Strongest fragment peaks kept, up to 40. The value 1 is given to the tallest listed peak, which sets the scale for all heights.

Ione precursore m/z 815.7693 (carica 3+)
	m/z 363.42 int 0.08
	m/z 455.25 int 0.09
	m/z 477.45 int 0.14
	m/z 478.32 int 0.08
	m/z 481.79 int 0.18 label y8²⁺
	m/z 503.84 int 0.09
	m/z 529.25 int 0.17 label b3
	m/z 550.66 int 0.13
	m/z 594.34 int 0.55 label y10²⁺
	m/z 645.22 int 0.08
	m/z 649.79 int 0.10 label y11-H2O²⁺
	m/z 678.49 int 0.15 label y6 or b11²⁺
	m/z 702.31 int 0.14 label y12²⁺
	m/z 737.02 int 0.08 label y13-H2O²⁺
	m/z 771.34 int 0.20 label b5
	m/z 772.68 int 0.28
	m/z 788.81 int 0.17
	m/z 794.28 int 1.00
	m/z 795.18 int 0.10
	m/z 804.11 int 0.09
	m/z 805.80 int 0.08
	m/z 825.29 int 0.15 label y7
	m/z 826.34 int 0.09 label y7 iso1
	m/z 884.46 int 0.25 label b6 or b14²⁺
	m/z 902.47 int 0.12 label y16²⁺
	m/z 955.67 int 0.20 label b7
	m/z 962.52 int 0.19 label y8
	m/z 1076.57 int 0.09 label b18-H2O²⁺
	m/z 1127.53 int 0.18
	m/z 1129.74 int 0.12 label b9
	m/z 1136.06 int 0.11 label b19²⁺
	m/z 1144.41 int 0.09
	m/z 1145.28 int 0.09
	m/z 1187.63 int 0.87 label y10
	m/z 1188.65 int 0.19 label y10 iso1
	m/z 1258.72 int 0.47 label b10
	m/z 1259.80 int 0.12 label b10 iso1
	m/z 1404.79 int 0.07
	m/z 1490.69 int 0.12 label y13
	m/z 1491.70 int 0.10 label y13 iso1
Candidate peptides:
1. K[+229.1629]GNIELASSEPQHFTTTVTR (95%)
2. [+229.1629]-KGNIELASSEPQHFTTTVTR (5%)
The fragments leave the site open.
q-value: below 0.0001 | Source protein: LIM and calponin homology domains-containing protein 1 (LIMCH1, Q9UPQ0) | Residues the ladder does not order: K1-N3, L6-A7, P11-Q12, F14-T19

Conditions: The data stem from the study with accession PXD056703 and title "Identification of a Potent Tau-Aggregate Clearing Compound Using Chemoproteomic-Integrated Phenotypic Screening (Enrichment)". Sample organism: Homo sapiens. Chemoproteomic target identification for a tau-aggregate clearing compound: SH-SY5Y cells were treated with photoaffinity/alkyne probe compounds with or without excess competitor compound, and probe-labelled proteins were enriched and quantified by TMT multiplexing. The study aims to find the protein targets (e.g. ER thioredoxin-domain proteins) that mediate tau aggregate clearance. Sample details: strain: SH-SY5Y; material: cell lysate; extract: streptavidin enrichment of probe-labelled proteins. For digestion, trypsin was used. Instrument: Orbitrap Fusion Lumos; fragmentation: CID. Fragment m/z values are accurate only to about 0.5.